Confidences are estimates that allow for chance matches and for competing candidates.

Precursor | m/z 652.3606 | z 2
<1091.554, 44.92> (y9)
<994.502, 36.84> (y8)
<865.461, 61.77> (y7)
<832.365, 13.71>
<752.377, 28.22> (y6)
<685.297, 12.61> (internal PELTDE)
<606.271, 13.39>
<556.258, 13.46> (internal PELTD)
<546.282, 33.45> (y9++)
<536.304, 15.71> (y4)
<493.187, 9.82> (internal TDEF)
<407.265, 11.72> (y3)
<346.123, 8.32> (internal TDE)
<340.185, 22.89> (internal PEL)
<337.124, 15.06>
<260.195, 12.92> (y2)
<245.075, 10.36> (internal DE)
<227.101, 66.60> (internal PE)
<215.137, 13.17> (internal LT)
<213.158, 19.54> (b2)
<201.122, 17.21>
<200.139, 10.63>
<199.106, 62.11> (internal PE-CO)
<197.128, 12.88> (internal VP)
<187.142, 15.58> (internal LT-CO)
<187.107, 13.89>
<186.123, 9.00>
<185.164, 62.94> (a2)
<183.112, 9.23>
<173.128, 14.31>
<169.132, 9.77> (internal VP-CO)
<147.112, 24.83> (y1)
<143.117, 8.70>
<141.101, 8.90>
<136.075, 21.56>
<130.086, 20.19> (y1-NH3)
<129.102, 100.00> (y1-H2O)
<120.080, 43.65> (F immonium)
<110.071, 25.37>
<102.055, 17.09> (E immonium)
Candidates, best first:
1. IVPELTDEFIK	0.99
PTMs: none
Mass error: -0.4 ppm
Explained intensity: 81%
Cleavages seen: 8 of 10
Protein match: ATP synthase subunit delta (atpH, P37811)
Protein's organism: Bacillus subtilis
Measured neutral mass: 1302.707 Da
Peptide ends: one end was not made by the enzyme
Stretches of unproven order: I1-V2, T6-D7

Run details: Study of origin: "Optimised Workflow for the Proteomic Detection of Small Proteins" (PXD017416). Organism(s): Bacillus subtilis subsp. subtilis str. 168. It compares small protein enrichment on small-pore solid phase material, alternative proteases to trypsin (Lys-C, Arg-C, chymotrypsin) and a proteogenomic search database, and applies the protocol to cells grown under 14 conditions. Proteolysis: trypsin. Precursors were fragmented using HCD.